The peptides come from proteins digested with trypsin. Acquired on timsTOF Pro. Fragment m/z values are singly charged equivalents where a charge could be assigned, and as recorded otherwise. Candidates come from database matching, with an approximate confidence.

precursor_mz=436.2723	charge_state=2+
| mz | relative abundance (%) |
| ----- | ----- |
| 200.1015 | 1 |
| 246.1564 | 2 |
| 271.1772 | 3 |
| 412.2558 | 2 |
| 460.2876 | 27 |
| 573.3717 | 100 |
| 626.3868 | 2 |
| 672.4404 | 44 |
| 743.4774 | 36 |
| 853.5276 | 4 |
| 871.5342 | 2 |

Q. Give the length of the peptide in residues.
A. Residue count: 8.

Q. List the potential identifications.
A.
- GAAVIK(hib)AR	0.90

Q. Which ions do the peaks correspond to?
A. 573.3717 (y4+) | 672.4404 (y5+) | 743.4774 (y6+) | 460.2876 (y3+) | 626.3868 (b6+) | 412.2558 (b5+) | 246.1564 (y2+) | 871.5342 (prec+) | 200.1015 (b3+)

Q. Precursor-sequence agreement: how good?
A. The calculated m/z is 436.2716, so the error is +1.5 ppm.

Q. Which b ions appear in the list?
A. b3, b5 and b6.

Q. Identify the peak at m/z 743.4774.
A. The annotation at m/z 743.4774 is y6+, which stands for the last 6 residues (AVIKAR), charge 1+.